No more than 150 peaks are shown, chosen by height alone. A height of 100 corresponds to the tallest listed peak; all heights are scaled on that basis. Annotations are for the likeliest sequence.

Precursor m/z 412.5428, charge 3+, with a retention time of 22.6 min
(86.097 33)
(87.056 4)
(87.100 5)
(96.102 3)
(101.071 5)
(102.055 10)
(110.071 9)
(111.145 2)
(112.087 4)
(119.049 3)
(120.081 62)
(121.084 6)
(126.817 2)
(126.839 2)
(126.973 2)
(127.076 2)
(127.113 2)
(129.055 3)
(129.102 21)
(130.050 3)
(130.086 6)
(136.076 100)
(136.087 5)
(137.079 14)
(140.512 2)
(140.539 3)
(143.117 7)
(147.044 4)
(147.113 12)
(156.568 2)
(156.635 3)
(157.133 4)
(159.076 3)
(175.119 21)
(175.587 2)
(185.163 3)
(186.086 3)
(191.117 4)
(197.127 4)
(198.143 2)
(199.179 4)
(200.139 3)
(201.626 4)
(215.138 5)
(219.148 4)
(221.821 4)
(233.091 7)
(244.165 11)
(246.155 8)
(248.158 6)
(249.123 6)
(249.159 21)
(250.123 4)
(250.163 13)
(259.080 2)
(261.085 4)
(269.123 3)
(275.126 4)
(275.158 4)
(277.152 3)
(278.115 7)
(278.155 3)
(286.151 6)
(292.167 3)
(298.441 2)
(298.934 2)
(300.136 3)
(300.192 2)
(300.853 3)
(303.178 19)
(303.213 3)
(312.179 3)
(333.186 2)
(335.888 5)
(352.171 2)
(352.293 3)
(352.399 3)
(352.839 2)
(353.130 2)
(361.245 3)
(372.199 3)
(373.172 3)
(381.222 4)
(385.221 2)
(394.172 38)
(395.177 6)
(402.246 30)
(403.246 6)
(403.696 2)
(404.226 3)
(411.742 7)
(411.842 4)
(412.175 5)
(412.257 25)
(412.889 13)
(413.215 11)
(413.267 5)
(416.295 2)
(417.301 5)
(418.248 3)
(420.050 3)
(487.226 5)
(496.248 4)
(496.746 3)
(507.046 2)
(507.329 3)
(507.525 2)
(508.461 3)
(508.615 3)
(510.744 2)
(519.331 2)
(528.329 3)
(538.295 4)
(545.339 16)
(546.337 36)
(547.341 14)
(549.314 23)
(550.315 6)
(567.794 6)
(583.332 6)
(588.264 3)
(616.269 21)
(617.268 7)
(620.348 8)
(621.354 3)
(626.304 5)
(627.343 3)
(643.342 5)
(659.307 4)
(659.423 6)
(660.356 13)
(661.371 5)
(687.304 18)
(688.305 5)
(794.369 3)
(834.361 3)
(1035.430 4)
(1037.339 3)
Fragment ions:
87.056,a1
101.071,Q immonium
102.055,E immonium
112.087,R-NH3 immonium
120.081,F immonium
121.084,F immonium iso1
127.076,b2-H2O^2+
175.119,y1
201.626,y3^2+
275.158,y4^2+
286.151,y2-NH3
303.178,y2
372.199,a3
385.221,y3-NH3
402.246,y3
403.246,y3 iso1
487.226,b4
549.314,y4
550.315,y4 iso1
616.269,b5
617.268,b5 iso1
620.348,y5
621.354,y5 iso1
659.307,a6
687.304,b6
688.305,b6 iso1
Proposed peptide: NRESEAFVQR
Certainty: confident, 99%
Chemical formula: C51H82N18O18
Precursor error: +0.9 ppm
Share of listed intensity explained: 28%
Bonds covered: 6 of 9
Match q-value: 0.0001
Protein match: Mitochondrial import inner membrane translocase subunit Tim29 (TIMM29, Q9BSF4)
Protein positions: 103-112
Protein's organism: Homo sapiens

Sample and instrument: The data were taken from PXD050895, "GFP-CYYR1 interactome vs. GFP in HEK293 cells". Organism of origin: Homo sapiens. Sample details: strain: HEK293; material: cell lysate; extract: GFP-Trap affinity pull-down. Protease used: trypsin. Fragmentation by HCD; spectra measured on Q Exactive HF-X.